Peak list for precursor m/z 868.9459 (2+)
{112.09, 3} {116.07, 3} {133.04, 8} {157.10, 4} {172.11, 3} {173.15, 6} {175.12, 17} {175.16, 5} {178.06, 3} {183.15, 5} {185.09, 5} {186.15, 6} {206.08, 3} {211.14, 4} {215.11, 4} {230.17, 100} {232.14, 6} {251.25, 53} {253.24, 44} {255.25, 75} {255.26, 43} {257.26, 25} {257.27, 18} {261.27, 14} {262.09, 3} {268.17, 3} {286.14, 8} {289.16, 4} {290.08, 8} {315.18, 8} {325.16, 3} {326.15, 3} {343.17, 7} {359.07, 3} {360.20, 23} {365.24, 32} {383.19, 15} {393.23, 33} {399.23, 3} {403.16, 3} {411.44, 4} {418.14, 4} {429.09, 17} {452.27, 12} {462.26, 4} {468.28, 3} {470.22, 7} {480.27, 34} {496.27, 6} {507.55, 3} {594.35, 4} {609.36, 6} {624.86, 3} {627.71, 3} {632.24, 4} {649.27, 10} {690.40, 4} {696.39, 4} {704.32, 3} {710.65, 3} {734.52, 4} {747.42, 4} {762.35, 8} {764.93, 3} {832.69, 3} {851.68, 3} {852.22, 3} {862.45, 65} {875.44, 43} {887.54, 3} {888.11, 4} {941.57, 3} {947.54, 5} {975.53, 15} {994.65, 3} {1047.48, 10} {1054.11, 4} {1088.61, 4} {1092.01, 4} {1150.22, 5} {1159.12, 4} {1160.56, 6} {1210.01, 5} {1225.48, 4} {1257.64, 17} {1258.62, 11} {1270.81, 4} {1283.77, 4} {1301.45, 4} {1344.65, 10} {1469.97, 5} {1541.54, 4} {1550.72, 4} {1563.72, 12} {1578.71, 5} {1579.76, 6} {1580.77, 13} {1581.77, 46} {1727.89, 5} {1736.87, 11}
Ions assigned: Imm-R-NH3 112.09, Imm-C(cam) 133.04, y1 175.12, y2-NH3 215.11, tag ion 230.17, y2 232.14, internal-PLG 268.17, internal-LGD 286.14, y3-NH3 343.17, y3 360.20, a1 365.24, internal-PLGD 383.19, b1 393.23, internal-LC(cam)E 403.16, internal-C(cam)EQ 418.14, a2 452.27, b2-H2O 462.26, b2 480.27, internal-PLGDL 496.27, internal-PLGDLL 609.36, y5-NH3 632.24, y5 649.27, b4 690.40, b5 747.42, y6 762.35, b6 862.45, y7 875.44, a7 947.54, b7 975.53, y9 1047.48, b8 1088.61, y10 1160.56, y11 1257.64, y12 1344.65
Possible identities:
  (tmt)-YSPLGDLLC(cam)EQGR (prob. 99%)
Theoretical neutral mass: 1735.8766 Da | Share of listed intensity explained: 47% | Bond coverage: 11 of 12 | Neutral mass: 1735.877 Da

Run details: This sample is of Cyprinodon variegatus origin. The sample: run type: fraction series; material: liver; sex: male; TMT mix: 5 ethinyl estradiol 100 ng/L pools and 5 solvent control (DMSO) pools; time: 7 days exposure. Protein digestion was performed with trypsin. For these measurements the instrument was LTQ Orbitrap Elite.